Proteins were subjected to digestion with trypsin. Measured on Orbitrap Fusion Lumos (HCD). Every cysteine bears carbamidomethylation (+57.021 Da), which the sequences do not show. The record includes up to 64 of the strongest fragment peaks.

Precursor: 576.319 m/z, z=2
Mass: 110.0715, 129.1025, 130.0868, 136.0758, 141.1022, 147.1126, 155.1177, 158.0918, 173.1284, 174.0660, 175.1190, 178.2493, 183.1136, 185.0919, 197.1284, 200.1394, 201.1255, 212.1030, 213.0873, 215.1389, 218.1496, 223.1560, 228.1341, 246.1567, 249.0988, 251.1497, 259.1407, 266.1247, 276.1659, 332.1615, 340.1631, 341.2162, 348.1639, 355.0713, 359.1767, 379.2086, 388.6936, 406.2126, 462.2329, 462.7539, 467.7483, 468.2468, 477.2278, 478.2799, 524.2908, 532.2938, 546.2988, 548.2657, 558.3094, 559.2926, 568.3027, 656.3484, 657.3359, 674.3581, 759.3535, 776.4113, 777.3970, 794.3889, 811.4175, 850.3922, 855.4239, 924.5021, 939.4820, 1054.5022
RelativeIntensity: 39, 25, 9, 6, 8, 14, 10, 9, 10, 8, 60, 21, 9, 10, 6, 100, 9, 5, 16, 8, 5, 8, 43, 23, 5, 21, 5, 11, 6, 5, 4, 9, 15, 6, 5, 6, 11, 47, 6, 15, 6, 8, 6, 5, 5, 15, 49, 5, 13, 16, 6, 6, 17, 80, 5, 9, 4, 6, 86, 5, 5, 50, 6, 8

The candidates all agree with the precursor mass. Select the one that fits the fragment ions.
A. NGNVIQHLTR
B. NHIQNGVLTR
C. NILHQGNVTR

It's C: NILHQGNVTR. b and y ion matches: 2 for A, 2 for B and 12 for C.

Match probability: 99%
Peak assignments: imm H at 110.0715, y1-NH3 at 158.0918, int(VT-CO) at 173.1284, y1 at 175.1190, int(VT-H2O) at 183.1136, a2 at 200.1394, int(VT) at 201.1255, int(LH-CO) at 223.1560, b2 at 228.1341, int(LH) at 251.1497, y2-NH3 at 259.1407, int(HQ) at 266.1247, y2 at 276.1659, b3 at 341.2162, int(LHQ) at 379.2086, y7++ at 406.2126, y8++ at 462.7539, b4 at 478.2799, y5 at 546.2988, y6-H2O at 656.3484, y6-NH3 at 657.3359, y6 at 674.3581, b7 at 777.3970, y7-NH3 at 794.3889, y7 at 811.4175, y8 at 924.5021